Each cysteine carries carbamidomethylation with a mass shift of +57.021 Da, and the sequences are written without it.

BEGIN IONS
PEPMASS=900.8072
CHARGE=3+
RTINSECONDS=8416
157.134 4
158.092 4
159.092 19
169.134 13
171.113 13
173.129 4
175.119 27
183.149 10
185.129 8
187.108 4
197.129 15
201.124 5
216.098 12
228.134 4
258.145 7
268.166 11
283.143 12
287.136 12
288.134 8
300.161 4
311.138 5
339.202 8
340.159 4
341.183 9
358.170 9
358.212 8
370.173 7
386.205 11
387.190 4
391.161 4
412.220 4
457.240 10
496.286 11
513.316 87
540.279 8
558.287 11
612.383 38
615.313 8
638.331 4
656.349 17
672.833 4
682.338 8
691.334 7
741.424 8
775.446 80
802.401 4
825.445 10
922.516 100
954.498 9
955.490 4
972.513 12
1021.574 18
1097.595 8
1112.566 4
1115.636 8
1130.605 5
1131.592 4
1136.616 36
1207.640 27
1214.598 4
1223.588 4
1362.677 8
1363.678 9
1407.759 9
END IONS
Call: AVSGAATGPLFGTYSLADVFYVPVAAR (almost certain, 99%)
Intensity explained: 80% | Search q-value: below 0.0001 | Protein: GST N-terminal domain-containing protein (SPO0403, Q5LWD9) | Location: 147-173 | Neutral mass: 2699.400 Da | Stretches of unproven order: A1-V2, G4-A5, P9-L10, G12-Y14, S15-L16, P23-A26
Fragment matches: 922.516: y8 | 513.316: y5 | 775.446: y7 | 612.383: y6 | 1136.616: y10 | 175.119: y1 | 1207.640: y11 | 1021.574: y9 | 197.129: int(VP) | 169.134: int(VP-CO) | 171.113: b2 | 283.143: int(FY-CO) | 287.136: int(SGAA) | 972.513: b11 | 216.098: int(SGA) | 496.286: y5-NH3 | 268.166: int(GPL) | 386.205: b5 | 558.287: b7 | 825.445: b10 | 457.240: b6 | 1407.759: y13 | 1363.678: b15-H2O isotope | 954.498: b11-H2O | 358.212: int(PLF) | 185.129: int(LA) | 540.279: b7-H2O | 339.202: int(PVAA) | 615.313: b8 | 1362.677: b15-H2O | 258.145: b3 | 201.124: int(SL) | 311.138: int(FY) | 173.129: int(SL-CO) | 187.108: int(VS) | 387.190: int(SLAD) | 157.134: int(LA-CO) | 1112.566: b13-H2O | 158.092: y1-NH3

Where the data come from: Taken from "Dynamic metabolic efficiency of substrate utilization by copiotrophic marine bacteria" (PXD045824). Species listed for the study: Alteromonas macleodii and Ruegeria pomeroyi DSS-3. Conditions of this sample: strain: DSS-3; material: cells; medium: glucose + acetate. Protein cleavage by trypsin. Recorded on Orbitrap Fusion.